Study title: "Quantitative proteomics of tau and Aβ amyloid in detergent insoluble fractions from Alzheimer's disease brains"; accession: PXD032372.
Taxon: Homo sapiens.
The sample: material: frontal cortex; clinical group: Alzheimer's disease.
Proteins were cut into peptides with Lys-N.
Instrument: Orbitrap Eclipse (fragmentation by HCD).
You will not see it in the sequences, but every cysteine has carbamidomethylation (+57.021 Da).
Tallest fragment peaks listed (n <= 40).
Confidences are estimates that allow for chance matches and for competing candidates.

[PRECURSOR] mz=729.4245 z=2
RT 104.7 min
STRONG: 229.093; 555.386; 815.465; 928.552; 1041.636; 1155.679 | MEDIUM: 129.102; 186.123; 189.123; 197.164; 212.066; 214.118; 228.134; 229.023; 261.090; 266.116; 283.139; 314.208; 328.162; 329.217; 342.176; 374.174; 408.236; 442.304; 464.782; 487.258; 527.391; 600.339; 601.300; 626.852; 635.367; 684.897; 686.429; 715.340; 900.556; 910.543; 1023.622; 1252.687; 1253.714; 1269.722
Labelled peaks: {"y_2": 189.123, "b_3": 329.217, "b_4": 442.304, "b_5": 555.386, "b_6": 686.429, "b_7": 815.465, "b_7++": 408.236, "b_8": 928.552, "b_8++": 464.782, "b_9": 1041.636, "b_10": 1155.679, "b_11": 1269.722, "b_11++": 635.367, "b_12++": 684.897, "b_8-H2O": 910.543, "b_9-H2O": 1023.622, "b_11-NH3": 1252.687, "b_11-NH3++": 626.852, "a_5": 527.391, "a_8": 900.556, "internal NV-CO": 186.123, "internal NV": 214.118, "internal IN": 228.134, "internal NN": 229.093, "internal ME": 261.090, "internal TVL": 314.208, "internal NNV": 328.162, "internal INN": 342.176, "internal IME": 374.174, "internal LIME": 487.258}
Peptide candidates:
- KTVLIMELINNVA	99%
Calculated monoisotopic mass: 1456.8323 Da; Mass error: +1.4 ppm; Intensity explained: 86%; Backbone bonds with an ion: 10 of 12; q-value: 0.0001; Source protein: ATP synthase F(1) complex subunit beta, mitochondrial (ATP5F1B, P06576); Taxon: Homo sapiens